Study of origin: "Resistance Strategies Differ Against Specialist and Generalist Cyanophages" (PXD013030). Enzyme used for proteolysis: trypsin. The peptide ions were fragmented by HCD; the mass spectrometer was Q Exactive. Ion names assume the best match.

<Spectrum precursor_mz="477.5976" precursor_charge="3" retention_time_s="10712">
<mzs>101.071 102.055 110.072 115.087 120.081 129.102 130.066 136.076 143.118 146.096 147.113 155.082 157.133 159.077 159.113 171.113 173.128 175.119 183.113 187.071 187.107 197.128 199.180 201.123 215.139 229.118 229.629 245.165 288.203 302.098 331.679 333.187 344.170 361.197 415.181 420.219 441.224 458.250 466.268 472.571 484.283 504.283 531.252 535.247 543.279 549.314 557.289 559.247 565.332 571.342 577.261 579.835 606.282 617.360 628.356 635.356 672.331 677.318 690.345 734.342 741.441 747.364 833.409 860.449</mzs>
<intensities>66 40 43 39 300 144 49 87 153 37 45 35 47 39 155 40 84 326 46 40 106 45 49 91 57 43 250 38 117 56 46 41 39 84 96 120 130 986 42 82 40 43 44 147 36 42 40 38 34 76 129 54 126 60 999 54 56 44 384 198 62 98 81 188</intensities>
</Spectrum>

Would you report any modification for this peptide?
Negative.

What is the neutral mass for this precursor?
1429.771 Da, which is the difference m/z − 1.00728 multiplied by 3.

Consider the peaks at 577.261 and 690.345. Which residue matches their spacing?
Measured gap 113.084 versus residue mass 113.084: a match to leucine or isoleucine (L/I).

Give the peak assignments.
175.119,y1+ +R
361.197,y2+ +W
458.250,y3+ +P
229.629,y3++
628.356,y5+ +GI
741.441,y6+ +I
577.261,b5+
690.345,b6+ +L
860.449,b8+ +IG
344.170,y2-NH3+
441.224,y3-NH3+
559.247,b5-H2O+
672.331,b6-H2O+
143.118,int(IG-CO)
159.077,int(DA-CO)
171.113,int(IG)
187.071,int(DA)
201.123,int(DL-CO)
229.118,int(DL)
302.098,int(DAD)
415.181,int(DADL)
120.081,immonium F

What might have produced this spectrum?
FKDADLIGIPWR (prob. 0.99)

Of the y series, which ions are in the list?
y1, y2, y3, y5 and y6.

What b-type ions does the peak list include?
b5, b6 and b8.

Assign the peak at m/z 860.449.
Identity of m/z 860.449: b8+ - the first 8 residues (FKDADLIG), charge 1+.

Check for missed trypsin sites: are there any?
After K2; 1 in total.